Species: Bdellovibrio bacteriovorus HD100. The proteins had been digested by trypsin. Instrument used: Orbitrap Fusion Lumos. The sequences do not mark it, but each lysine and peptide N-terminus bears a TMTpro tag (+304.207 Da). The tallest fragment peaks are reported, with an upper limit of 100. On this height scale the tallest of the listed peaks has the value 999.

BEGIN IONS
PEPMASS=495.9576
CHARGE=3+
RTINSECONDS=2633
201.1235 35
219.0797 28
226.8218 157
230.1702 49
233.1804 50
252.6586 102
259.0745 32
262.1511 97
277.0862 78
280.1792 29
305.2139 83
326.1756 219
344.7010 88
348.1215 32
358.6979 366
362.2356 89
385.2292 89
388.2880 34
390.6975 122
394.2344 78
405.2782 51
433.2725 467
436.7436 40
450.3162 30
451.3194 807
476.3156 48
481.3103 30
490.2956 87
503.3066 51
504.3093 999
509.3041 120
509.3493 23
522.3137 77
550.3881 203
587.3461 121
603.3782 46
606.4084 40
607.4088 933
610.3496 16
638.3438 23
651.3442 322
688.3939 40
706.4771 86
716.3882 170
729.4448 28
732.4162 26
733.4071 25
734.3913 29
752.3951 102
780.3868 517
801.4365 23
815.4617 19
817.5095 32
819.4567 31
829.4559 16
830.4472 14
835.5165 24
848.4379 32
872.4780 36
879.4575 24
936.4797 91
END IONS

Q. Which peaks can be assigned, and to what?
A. 219.0797 -> internal AM(ox); 259.0745 -> internal M(ox)E-H2O; 277.0862 -> internal M(ox)E; 305.2139 -> intact tag; 348.1215 -> internal AM(ox)E; 405.2782 -> a1; 433.2725 -> b1; 451.3194 -> y1; 476.3156 -> a2; 504.3093 -> b2; 550.3881 -> y2; 587.3461 -> b3-CH4SO; 607.4088 -> y3; 651.3442 -> b3; 706.4771 -> y4; 716.3882 -> b4-CH4SO; 752.3951 -> a4; 780.3868 -> b4; 815.4617 -> b5-CH4SO; 817.5095 -> y5-H2O; 835.5165 -> y5; 872.4780 -> b6-CH4SO; 879.4575 -> b5; 936.4797 -> b6

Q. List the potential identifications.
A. QAM(ox)EVGVK
Confidence in the match: very high
Runners-up: none in contention

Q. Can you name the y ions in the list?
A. y1, y2, y3, y4 and y5.